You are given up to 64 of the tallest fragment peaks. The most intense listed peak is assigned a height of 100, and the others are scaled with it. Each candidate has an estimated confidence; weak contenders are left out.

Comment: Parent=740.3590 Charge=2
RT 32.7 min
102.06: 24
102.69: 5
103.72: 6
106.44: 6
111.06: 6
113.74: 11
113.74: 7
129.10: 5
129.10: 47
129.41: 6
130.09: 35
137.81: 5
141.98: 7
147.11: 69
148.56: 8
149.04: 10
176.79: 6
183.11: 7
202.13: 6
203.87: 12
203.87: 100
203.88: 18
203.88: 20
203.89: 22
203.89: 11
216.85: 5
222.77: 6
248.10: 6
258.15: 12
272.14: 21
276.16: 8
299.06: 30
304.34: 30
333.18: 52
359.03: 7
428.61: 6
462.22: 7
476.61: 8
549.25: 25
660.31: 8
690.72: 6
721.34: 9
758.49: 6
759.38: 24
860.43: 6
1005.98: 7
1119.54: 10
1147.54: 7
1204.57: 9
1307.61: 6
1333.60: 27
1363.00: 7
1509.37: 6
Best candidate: RDGTMVVTASEGEK
Assignment confidence: secure, 99%
Lower-ranked matches: none
Modified residues: none | Molecular formula: C59H102N18O24S | Calculated mass: 1478.7035 Da | Explained intensity: 49% | Bonds covered: 9 of 13 | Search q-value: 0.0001 | Order not shown by the fragments: R1-D2, G3-V6
Peak annotations: 102.06: immonium E | 129.10: y1-H2O+ | 130.09: y1-NH3+ | 147.11: y1+ | 258.15: y2-H2O+ | 272.14: b2+ | 276.16: y2+ | 333.18: y3+ | 462.22: y4+ | 549.25: y5+ | 660.31: b6+ | 721.34: y7+ | 759.38: b7+ | 860.43: b8+ | 1119.54: a11+ | 1147.54: b11+ | 1204.57: b12+ | 1333.60: b13+

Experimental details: Proteins were digested with trypsin. Instrument: Q Exactive.